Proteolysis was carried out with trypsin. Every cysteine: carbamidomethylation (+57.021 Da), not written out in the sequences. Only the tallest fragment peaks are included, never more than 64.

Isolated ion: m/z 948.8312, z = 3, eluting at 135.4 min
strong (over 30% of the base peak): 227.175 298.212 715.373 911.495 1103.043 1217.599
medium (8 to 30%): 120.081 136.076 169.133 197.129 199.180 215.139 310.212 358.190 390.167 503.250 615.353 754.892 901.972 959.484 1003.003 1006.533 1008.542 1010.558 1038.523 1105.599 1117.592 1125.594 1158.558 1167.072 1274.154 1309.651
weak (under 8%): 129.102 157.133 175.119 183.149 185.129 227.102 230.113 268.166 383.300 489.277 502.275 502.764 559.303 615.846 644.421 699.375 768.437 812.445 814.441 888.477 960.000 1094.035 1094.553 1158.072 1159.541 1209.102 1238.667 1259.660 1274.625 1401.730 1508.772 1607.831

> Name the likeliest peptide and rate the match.
LLAITQEASDTSWQALIDEDRLLSR
P(correct): 0.99

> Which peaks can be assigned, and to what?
{"internal LA-CO": 157.133, "y1": 175.119, "internal LA": 185.129, "internal IT-H2O": 197.129, "a2": 199.180, "internal IT": 215.139, "b2": 227.175, "internal TQ": 230.113, "b3": 298.212, "y10++": 615.353, "y5": 644.421, "y15++": 901.972, "y16++": 959.484, "y17++": 1003.003, "y18++": 1038.523, "y19-H2O++": 1094.035, "y19++": 1103.043, "y20-H2O++": 1158.072, "y20-NH3++": 1158.558, "y20++": 1167.072, "y21++": 1217.599, "y23++": 1309.651}